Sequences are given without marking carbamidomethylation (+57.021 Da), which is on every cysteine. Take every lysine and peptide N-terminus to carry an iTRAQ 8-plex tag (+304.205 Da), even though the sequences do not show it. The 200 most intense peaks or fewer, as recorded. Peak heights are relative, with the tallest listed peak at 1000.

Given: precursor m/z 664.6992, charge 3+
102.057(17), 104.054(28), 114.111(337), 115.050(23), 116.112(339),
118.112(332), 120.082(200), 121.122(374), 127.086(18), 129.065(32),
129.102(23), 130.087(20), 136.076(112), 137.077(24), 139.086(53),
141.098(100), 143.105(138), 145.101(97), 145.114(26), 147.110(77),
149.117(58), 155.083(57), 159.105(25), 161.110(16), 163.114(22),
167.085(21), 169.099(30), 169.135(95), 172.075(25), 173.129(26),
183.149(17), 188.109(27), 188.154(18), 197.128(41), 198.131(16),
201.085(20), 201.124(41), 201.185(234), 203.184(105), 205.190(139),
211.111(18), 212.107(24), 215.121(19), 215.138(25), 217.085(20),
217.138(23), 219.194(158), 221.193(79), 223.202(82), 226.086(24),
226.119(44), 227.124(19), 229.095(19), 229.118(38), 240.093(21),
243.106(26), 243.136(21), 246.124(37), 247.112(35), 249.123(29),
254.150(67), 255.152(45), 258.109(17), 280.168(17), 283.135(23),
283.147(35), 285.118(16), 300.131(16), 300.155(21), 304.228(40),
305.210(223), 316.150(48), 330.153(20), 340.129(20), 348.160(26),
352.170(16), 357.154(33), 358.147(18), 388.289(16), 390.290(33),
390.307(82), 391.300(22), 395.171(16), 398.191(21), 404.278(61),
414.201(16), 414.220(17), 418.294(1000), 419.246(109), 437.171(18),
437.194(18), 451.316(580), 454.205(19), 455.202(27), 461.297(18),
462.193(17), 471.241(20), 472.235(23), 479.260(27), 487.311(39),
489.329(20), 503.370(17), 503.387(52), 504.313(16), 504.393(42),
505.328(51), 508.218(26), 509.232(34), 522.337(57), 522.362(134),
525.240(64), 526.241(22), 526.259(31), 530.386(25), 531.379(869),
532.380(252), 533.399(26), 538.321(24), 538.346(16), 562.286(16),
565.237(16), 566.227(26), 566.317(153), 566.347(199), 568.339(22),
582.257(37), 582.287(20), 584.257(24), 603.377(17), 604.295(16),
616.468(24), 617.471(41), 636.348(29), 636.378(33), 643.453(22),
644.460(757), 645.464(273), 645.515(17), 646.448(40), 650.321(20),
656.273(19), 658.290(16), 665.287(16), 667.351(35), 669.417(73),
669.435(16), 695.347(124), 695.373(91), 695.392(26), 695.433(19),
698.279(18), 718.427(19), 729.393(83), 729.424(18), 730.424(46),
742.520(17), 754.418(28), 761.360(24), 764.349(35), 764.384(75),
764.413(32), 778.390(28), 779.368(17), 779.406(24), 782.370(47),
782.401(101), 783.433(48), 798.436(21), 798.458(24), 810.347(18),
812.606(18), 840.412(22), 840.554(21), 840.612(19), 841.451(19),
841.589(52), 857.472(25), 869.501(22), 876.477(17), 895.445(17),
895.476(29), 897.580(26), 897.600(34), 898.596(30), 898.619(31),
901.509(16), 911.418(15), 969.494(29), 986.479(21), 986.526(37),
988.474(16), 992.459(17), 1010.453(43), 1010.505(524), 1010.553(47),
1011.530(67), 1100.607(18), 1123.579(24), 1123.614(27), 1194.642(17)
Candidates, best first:
1. NFESLDLAEFAK, near certain, 99%
Modified residues: only the fixed ones
Elemental formula: C77[13C]14H142N20[15N]2O27
Monoisotopic mass: 1991.0825 Da
Precursor mass error: -3.4 ppm
Share of listed intensity explained: 28%
Cleavages seen: 11 of 11
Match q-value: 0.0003
Peaks accounted for:
451.316 y1
522.362 y2
669.417 y3
798.458 y4
869.501 y5
419.246 b1
566.317 b2
695.373 b3
782.401 b4
895.476 b5
1010.505 b6
1123.614 b7
1194.642 b8
505.328 y2-NH3
764.384 b4-H2O
538.321 a2
300.155 internal DLA
316.150 internal SLD
305.210 tag ion
114.111 tag reporter
116.112 tag reporter
118.112 tag reporter
121.122 tag reporter

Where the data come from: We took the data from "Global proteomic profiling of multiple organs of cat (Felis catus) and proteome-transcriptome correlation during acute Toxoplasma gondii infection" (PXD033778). This one is from Felis catus. The sample: time: 7 days post-infection. Enzyme used for proteolysis: trypsin. Instrument = TripleTOF 5600.